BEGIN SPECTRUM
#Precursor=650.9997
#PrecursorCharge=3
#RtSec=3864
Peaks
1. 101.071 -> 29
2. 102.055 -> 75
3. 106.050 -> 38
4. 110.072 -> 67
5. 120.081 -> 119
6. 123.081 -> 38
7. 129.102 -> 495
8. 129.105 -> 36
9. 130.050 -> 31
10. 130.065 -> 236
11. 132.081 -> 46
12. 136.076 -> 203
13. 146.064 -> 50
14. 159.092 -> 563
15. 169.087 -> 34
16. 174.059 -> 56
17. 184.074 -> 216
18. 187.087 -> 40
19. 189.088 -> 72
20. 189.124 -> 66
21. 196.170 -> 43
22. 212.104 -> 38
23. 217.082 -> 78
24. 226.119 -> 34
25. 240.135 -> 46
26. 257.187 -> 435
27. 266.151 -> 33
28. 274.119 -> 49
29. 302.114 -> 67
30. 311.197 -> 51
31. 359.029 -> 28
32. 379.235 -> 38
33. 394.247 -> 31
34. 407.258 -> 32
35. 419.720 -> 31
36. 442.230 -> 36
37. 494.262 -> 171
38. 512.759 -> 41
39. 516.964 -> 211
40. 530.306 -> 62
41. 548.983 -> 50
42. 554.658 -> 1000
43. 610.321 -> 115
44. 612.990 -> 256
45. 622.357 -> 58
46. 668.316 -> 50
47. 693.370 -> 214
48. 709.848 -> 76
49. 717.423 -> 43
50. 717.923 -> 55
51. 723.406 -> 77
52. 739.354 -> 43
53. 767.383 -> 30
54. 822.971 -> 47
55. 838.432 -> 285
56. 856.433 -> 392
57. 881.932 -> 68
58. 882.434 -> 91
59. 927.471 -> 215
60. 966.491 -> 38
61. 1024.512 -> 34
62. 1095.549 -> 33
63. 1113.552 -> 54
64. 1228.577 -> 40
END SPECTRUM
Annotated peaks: 102.055 (E immonium) | 136.076 (Y immonium) | 159.092 (W immonium) | 189.088 (a2) | 189.124 (y2) | 217.082 (b2) | 266.151 (int(PPA)) | 379.235 (int(PPAI)) | 394.247 (int(KPPA)) | 419.720 (b8^2+) | 442.230 (b4) | 494.262 (int(PPAID)) | 512.759 (b9^2+) | 530.306 (y5) | 610.321 (b6) | 693.370 (y6) | 723.406 (b7) | 838.432 (b8) | 856.433 (y7) | 881.932 (b15^2+) | 882.434 (b15^2+ 13C) | 927.471 (y8) | 1024.512 (b9) | 1095.549 (b10) | 1113.552 (y9) | 1228.577 (y10)
What it could be:
#1 SEKPPAIDWAYYRANVA, probability 0.99
Modified residues: none
Formula: C90H131N23O26
Share of listed intensity explained: 42%
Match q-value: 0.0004
Source protein: ATP synthase peripheral stalk subunit d, mitochondrial (Atp5pd, Q9DCX2)
Location: 46-62
Taxon: Mus musculus
Order not fixed by the main ion series: S1-E2, K3-P4, P5-A6, R13-N15, V16-A17

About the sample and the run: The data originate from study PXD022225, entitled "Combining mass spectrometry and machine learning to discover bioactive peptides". This one is from Mus musculus. Experimental condition: material: brain; strain: C57BL/KS; genotype: Lepr db/+; health: lean control; time: age 15 weeks. Digestion protocol: none (no protease). Fragmentation used: HCD.